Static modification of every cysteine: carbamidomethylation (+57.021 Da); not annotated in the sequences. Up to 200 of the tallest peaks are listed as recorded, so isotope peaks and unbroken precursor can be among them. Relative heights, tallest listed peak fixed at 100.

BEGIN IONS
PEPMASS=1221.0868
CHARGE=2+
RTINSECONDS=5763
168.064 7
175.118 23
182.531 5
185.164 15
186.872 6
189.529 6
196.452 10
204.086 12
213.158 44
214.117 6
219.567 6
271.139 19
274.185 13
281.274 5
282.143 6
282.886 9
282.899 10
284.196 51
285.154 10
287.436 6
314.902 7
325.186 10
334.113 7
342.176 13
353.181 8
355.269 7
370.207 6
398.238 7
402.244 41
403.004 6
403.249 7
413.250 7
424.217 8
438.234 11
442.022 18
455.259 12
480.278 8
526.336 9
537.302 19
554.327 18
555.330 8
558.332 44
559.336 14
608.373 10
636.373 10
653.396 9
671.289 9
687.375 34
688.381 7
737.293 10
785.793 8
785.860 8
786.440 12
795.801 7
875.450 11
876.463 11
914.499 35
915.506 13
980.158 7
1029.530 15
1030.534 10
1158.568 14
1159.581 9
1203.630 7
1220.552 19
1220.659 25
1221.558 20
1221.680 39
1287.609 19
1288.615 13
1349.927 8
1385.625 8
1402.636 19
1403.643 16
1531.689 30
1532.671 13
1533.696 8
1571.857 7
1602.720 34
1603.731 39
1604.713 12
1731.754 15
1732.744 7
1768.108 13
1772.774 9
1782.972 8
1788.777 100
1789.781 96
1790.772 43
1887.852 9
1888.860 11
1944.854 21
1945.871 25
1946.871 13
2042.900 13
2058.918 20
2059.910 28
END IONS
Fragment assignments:
* 175.118 = y1
* 185.164 = a2
* 213.158 = b2
* 214.117 = VN internal
* 271.139 = VNG internal
* 274.185 = y2
* 284.196 = b3
* 285.154 = AVN internal
* 342.176 = AVNG internal
* 370.207 = VNGV internal
* 398.238 = LAVN internal
* 402.244 = y3
* 403.249 = y3 isotope
* 480.278 = b5-NH3
* 537.302 = b6-NH3
* 554.327 = b6
* 555.330 = b6 isotope
* 558.332 = y5
* 559.336 = y5 isotope
* 636.373 = b7-NH3
* 653.396 = b7
* 687.375 = y6
* 688.381 = y6 isotope
* 786.440 = y7
* 914.499 = y8
* 915.506 = y8 isotope
* 1029.530 = y9
* 1030.534 = y9 isotope
* 1158.568 = y10
* 1159.581 = y10 isotope
* 1287.609 = y11
* 1288.615 = y11 isotope
* 1402.636 = y12
* 1403.643 = y12 isotope
* 1531.689 = y13
* 1602.720 = y14
* 1603.731 = y14 isotope
* 1731.754 = y15
* 1732.744 = y15 isotope
* 1788.777 = y16
* 1789.781 = y16 isotope
* 1790.772 = y16 2nd isotope
* 1887.852 = y17
* 1888.860 = y17 isotope
* 1944.854 = y18
* 1945.871 = y18 isotope
* 1946.871 = y18 2nd isotope
* 2058.918 = y19
* 2059.910 = y19 isotope
Leading candidate: VLAVNGVGEAEDEEDQVEGVQVR 0.90
PTMs: none; Error: -5.2 ppm; Backbone bonds with an ion: 20 of 22; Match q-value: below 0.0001; Protein: Protein kinase C and casein kinase substrate in neurons 3 (PACSIN3, A0A671VSE8); Organism: Sparus aurata; Measured neutral mass: 2440.159 Da

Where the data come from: Sample origin: Sparus aurata. Sample details: material: skin mucus; treatment: hypoxia. Enzyme: trypsin. The instrument in this experiment was Q Exactive.